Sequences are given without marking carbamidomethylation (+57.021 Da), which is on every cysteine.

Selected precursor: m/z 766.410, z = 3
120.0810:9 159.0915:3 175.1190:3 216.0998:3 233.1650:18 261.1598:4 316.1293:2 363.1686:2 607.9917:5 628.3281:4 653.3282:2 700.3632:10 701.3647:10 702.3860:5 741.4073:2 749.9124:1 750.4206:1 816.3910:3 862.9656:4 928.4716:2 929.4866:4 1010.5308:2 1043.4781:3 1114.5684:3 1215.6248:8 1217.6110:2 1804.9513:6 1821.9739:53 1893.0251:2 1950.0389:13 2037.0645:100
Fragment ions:
ion	m/z
immonium F	120.0810
y1	175.1190
SGA internal	216.0998
a2	233.1650
b2	261.1598
y5	702.3860
y13-NH3^2	741.4073
y13^2	749.9124
y13^2 iso1	750.4206
y15^2	862.9656
y19-NH3^2	1010.5308
y9-NH3	1043.4781
y16-NH3	1804.9513
y16	1821.9739
y17	1893.0251
y18	1950.0389
y19	2037.0645
Sequences that fit:
  FISGAPPELVLLGEGDRELER: high
Chemical formula: C102H165N27O33 | Calculated monoisotopic mass: 2296.2063 Da | Intensity explained: 79% | Bonds covered: 8 of 20 | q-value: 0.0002 | From protein: Selenoprotein M (LOC113504487, A0A7E5WPJ3) | Position in protein: 60-80

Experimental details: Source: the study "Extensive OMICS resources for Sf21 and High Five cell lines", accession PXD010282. The study's record names Spodoptera frugiperda and Trichoplusia ni. Recorded for this sample: strain: High Five; material: cells; extract: tryptic peptides, high pH reversed-phase prefractionated; method: MaxQuant Andromeda peak list, HCD FTMS. The protease used was trypsin. Multiply charged fragments may be listed at their singly charged m/z, since the data were charge-deconvoluted.